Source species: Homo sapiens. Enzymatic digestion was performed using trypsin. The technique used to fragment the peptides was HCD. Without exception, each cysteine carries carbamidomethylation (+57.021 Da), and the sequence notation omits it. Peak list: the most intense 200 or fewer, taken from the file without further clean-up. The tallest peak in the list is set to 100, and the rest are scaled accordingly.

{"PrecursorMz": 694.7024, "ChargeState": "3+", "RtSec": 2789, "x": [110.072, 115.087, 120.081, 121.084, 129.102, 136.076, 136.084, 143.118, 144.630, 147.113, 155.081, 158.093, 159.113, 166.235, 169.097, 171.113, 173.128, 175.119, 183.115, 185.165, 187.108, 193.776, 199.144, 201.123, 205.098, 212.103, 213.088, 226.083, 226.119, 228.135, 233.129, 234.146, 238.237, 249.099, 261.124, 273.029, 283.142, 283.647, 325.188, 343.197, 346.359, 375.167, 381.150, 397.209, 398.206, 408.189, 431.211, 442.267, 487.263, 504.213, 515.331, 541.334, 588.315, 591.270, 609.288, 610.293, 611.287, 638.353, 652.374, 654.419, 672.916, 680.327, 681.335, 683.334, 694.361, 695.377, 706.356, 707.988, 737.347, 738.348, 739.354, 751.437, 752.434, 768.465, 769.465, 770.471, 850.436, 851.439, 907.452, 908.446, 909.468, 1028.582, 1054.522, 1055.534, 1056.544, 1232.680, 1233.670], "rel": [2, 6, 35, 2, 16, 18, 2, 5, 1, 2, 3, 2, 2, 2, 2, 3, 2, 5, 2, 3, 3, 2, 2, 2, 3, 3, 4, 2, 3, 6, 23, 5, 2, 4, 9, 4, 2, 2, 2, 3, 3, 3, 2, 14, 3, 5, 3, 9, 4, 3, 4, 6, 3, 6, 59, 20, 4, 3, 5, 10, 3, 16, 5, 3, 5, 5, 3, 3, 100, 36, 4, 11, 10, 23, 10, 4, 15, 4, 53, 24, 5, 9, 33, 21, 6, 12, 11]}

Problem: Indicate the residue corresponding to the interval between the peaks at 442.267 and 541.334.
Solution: The difference is 99.067, which corresponds to valine (V), residue mass 99.068.

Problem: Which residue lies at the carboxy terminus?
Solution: K, lysine.

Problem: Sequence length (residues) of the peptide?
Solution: The peptide is 19 residues long.

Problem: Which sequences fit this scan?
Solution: VDKVVINPYFGLGAPDYSK
Match confidence: 0.99

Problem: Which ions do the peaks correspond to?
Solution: 120.08 -> imm(F), 121.08 -> imm(F) M+1, 129.10 -> y1-H2O, 136.08 -> imm(Y), 143.12 -> internal GL-CO, 147.11 -> y1, 169.10 -> internal AP, 171.11 -> internal GL, 187.11 -> a2, 199.14 -> internal VV, 205.10 -> internal FG, 212.10 -> internal NP, 213.09 -> internal PD, 226.12 -> internal GAP, 228.14 -> internal IN, 233.13 -> internal PY-CO, 234.15 -> y2, 261.12 -> internal PY, 325.19 -> b3-H2O, 343.20 -> b3, 375.17 -> internal NPY, 397.21 -> y3, 442.27 -> b4, 541.33 -> b5, 609.29 -> y5, 610.29 -> y5 M+1, 654.42 -> b6, 680.33 -> y6, 681.34 -> y6 M+1, 737.35 -> y7, 738.35 -> y7 M+1, 739.35 -> y7 M+2, 751.44 -> b7-NH3, 752.43 -> b7-NH3 M+1, 768.47 -> b7, 769.47 -> b7 M+1, 770.47 -> b7 M+2, 850.44 -> y8, 851.44 -> y8 M+1, 907.45 -> y9, 1028.58 -> b9, 1054.52 -> y10, 1055.53 -> y10 M+1, 1056.54 -> y10 M+2, 1232.68 -> b11

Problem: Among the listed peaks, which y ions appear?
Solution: y1, y2, y3, y5, y6, y7, y8, y9 and y10.

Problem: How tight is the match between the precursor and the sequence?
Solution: Calculated m/z: 694.7017; error: +1.0 ppm.

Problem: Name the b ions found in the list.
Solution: b3, b4, b5, b6, b7, b9 and b11.